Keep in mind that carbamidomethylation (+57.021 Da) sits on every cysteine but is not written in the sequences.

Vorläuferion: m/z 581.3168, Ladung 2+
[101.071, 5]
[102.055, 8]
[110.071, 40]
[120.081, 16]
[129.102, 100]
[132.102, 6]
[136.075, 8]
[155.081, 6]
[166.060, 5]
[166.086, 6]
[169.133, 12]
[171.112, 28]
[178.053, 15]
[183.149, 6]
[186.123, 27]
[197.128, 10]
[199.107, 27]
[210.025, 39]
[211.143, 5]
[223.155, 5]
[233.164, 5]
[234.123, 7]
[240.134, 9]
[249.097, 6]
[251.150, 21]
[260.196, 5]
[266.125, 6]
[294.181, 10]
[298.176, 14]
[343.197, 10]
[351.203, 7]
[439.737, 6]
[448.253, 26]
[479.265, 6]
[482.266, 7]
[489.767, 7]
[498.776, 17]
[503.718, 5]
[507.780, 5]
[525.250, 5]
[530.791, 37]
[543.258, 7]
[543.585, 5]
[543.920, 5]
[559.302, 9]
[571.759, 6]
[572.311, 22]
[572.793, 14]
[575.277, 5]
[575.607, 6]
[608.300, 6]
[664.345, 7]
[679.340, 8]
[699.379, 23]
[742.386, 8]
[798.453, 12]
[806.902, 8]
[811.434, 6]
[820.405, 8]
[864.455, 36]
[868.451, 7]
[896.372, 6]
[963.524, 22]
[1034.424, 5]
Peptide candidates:
1. TPVGKAEQGKF	99%
Monoisotopic mass: 1160.6190 Da; Neutral mass: 1160.619 Da; Order not shown by the fragments: G4-K5
Fragment annotation: 101.07 -> immonium Q, 102.06 -> immonium E, 120.08 -> immonium F, 166.09 -> y1, 171.11 -> a2, 199.11 -> b2, 294.18 -> y2, 298.18 -> b3, 351.20 -> y3, 479.27 -> y4, 482.27 -> y9 2+, 489.77 -> b10-H2O 2+, 498.78 -> b10 2+, 530.79 -> y10 2+, 572.31 -> p-H2O 2+, 608.30 -> y5, 679.34 -> y6, 811.43 -> b8, 864.46 -> y8, 868.45 -> b9, 963.52 -> y9

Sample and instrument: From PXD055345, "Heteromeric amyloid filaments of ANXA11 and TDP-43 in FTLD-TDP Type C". The sample under study is from Homo sapiens. Sample details: material: prefrontal cortex, sarkosyl-insoluble filament extract; clinical group: FTLD-TDP type C; extract: sarkosyl-insoluble, chymotrypsin digest; fraction: 1. The enzyme used for digestion was chymotrypsin. Data were collected with HCD fragmentation on Q Exactive Plus.